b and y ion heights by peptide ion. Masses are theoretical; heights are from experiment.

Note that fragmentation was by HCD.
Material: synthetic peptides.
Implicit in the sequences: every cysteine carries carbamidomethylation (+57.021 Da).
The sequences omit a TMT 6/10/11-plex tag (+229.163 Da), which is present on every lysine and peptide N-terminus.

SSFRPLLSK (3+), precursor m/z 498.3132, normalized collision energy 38
317.202,9 [b1]  354.206,61 [b4 2+]
376.276,28 [y1]  393.768,8 [y5 2+]
402.732,4 [b5 2+]  404.234,37 [b2]
459.274,4 [b6 2+]  463.308,100 [y2]
471.819,3 [y6 2+]  515.816,5 [b7 2+]
545.353,5 [y7 2+]  551.303,29 [b3]
559.332,8 [b8 2+]  576.392,64 [y3]
588.869,10 [y8 2+]  689.476,16 [y4]
707.404,4 [b4]  786.529,53 [y5]

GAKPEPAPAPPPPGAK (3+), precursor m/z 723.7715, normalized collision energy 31
301.197,4 [y4 2+]  349.724,29 [y5 2+]
358.247,2 [b3 2+]  376.276,2 [y1]
398.250,23 [y6 2+]  446.776,100 [y7 2+]
471.295,16 [b5 2+]  504.334,2 [y3]
519.821,3 [b6 2+]  530.821,3 [y9 2+]
555.340,43 [b7 2+]  601.387,12 [y4]
603.866,6 [b8 2+]  614.866,1 [y11 2+]
639.385,71 [b9 2+]  687.911,14 [b10 2+]
698.440,32 [y5]  715.487,7 [b3]
736.437,2 [b11 2+]  795.493,30 [y6]
892.545,27 [y7]  941.582,7 [b5]
963.582,3 [y8]  1060.635,6 [y9]
1109.672,15 [b7]  1228.725,2 [y11]
1277.762,41 [b9]

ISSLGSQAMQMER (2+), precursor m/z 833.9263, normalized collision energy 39
175.119,100 [y1]  304.162,11 [y2]
343.254,70 [b1]  430.286,41 [b2]
435.202,9 [y3]  517.318,52 [b3]
563.261,13 [y4]  630.402,36 [b4]
687.424,40 [b5]  694.301,12 [y5]
765.338,15 [y6]  774.456,27 [b6]
893.397,8 [y7]  902.514,33 [b7]
973.552,49 [b8]  980.429,12 [y8]
1037.450,43 [y9]  1104.592,20 [b9]
1150.534,18 [y10]  1232.651,16 [b10]
1237.566,25 [y11]  1324.598,90 [y12]
1492.734,15 [b12]